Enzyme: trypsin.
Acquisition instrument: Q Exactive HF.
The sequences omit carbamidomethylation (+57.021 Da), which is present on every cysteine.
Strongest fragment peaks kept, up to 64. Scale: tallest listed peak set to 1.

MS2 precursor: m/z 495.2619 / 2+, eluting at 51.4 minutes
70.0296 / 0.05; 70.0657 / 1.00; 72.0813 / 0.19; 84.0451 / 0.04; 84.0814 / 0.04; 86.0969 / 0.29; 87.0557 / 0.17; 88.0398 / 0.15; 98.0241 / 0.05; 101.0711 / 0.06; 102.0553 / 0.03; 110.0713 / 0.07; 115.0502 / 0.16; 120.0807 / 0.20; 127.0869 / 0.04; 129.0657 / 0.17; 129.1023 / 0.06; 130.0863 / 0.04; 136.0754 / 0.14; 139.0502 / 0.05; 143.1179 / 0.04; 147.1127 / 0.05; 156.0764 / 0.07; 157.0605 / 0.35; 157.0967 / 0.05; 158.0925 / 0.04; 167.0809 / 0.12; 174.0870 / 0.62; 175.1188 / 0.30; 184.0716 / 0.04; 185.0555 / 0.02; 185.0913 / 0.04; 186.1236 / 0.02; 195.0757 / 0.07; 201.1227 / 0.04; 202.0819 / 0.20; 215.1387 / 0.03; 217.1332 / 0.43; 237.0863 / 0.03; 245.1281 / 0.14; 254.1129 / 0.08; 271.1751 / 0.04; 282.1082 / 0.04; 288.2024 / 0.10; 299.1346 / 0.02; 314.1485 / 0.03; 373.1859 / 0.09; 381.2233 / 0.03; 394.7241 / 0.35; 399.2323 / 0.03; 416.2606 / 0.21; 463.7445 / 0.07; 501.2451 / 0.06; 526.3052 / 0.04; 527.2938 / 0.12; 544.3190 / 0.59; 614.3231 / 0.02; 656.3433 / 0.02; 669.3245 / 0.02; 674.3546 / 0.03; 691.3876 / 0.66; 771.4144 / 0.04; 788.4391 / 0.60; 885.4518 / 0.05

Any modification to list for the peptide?
No modifications to list.

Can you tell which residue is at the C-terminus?
Arginine [R].

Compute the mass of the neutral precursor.
Applying (m/z − 1.00728) × 2 yields 988.509 Da.

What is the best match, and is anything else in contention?
NSPFQQLR (prob. 0.99)

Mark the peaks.
70.0657 [Imm-P], 84.0451 [Imm-Q-NH3], 86.0969 [Imm-L/I], 87.0557 [a1], 101.0711 [Imm-Q], 120.0807 [Imm-F], 157.0967 [internal-SP-CO], 158.0925 [y1-NH3], 167.0809 [internal-SP-H2O], 174.0870 [a2], 175.1188 [y1], 184.0716 [b2-H2O], 185.0555 [b2-NH3], 185.0913 [internal-SP], 202.0819 [b2], 217.1332 [internal-PF-CO], 245.1281 [internal-PF], 271.1751 [y2-NH3], 282.1082 [b3-NH3], 288.2024 [y2], 299.1346 [b3], 373.1859 [internal-PFQ], 394.7241 [y6^2+], 399.2323 [y3-NH3], 416.2606 [y3], 501.2451 [internal-PFQQ], 526.3052 [y4-H2O], 527.2938 [y4-NH3], 544.3190 [y4], 674.3546 [y5-NH3], 691.3876 [y5], 771.4144 [y6-NH3], 788.4391 [y6]

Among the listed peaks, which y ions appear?
y1, y2, y3, y4, y5 and y6.

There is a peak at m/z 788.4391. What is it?
You are looking at y6 at m/z 788.4391, which corresponds to the last 6 residues (PFQQLR), charge 1+.

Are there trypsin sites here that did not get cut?
None.